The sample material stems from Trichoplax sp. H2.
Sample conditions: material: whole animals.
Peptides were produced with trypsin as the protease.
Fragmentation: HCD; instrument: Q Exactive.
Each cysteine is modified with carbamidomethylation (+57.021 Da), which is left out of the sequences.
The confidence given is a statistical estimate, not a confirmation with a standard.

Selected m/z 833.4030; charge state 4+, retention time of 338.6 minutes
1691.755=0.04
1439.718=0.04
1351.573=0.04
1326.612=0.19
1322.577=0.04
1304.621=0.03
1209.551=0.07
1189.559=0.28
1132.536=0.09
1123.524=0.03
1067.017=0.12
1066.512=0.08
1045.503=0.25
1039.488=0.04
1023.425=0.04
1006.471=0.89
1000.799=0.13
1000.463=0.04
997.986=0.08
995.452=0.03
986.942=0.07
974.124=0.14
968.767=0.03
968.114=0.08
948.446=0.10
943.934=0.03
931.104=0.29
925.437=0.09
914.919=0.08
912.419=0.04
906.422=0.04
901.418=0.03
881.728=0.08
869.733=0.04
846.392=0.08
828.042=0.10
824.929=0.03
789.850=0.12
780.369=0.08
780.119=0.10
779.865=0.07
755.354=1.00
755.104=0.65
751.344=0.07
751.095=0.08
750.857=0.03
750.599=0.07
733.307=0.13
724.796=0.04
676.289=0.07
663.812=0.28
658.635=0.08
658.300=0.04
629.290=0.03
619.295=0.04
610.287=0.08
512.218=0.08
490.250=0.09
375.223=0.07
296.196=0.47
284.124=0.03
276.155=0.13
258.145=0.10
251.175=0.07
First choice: ITVPEGGASNCLHVNDNIIHGSPSEIEDVEK (confidence 0.99)
PTMs: only the fixed ones
Chemical formula: C140H224N40O52S
Source protein: Uncharacterized protein (TRIADDRAFT_21132, B3RNY6)
Fragment annotation: 258.145 [y2-H2O] | 276.155 [y2] | 284.124 [internal PEG] | 296.196 [b3-H2O] | 375.223 [y3] | 490.250 [y4] | 619.295 [y5] | 663.812 [y12 2+] | 755.104 [y28 4+] | 755.354 [y28 4+ iso1] | 779.865 [y29 4+] | 780.119 [y29 4+ iso1] | 780.369 [y29 4+ iso2] | 931.104 [y26 3+] | 948.446 [y8] | 974.124 [y27 3+] | 997.986 [y18 2+] | 1006.471 [y28 3+] | 1039.488 [y29 3+] | 1045.503 [y9] | 1066.512 [y19 2+] | 1067.017 [y19 2+ iso1] | 1132.536 [y10] | 1189.559 [y11] | 1326.612 [y12]